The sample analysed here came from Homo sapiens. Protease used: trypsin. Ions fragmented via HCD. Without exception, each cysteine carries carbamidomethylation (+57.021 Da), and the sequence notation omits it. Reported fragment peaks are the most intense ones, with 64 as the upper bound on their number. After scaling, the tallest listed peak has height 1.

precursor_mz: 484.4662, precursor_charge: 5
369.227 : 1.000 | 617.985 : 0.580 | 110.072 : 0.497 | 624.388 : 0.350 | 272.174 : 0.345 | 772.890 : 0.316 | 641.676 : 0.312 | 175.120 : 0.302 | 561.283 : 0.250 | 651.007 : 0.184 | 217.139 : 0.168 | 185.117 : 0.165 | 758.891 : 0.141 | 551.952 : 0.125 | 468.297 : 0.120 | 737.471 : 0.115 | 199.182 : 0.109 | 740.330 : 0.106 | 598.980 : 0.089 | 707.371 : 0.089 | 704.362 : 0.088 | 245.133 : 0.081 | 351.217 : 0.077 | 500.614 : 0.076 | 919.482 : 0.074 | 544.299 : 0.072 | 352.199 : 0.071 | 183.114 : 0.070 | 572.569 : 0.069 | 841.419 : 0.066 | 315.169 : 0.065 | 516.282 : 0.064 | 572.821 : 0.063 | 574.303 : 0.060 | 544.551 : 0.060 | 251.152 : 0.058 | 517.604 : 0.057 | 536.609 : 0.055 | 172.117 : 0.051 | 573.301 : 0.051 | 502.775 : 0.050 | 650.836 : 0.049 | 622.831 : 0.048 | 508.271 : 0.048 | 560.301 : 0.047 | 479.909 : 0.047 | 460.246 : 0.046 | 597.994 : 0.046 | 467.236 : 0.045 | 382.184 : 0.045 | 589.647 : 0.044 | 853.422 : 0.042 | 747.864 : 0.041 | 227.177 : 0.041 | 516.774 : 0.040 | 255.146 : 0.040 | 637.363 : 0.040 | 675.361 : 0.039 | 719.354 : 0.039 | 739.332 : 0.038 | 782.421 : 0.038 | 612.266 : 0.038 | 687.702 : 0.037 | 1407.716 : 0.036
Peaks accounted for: 110.072 (immonium H) | 175.120 (y1) | 185.117 (y3++) | 199.182 (internal LI-CO) | 217.139 (a2) | 227.177 (internal LI) | 245.133 (b2) | 251.152 (internal IH) | 255.146 (y2-NH3) | 272.174 (y2) | 351.217 (y3-H2O) | 352.199 (y3-NH3) | 369.227 (y3) | 460.246 (b7++) | 468.297 (y4) | 500.614 (y13+++) | 561.283 (b13+++) | 598.980 (b14+++) | 617.985 (b15+++) | 622.831 (b10++) | 624.388 (y6) | 637.363 (y11++) | 651.007 (b16+++) | 687.702 (y17+++) | 704.362 (b11++) | 737.471 (y7) | 772.890 (b12++) | 782.421 (b6) | 841.419 (b13++) | 919.482 (b7) | 1407.716 (b11)
Shortlist:
* MLIHMRHPEVYHHLGVVPPR (very strong)
Elemental formula: C110H172N34O24S2 | Calculated monoisotopic mass: 2417.2725 Da | Precursor mass error: +9.1 ppm | Bond coverage: 15 of 19 | Source protein: Nuclear valosin-containing protein-like (NVL, O15381) | Species: Homo sapiens | Observed mass: 2417.295 Da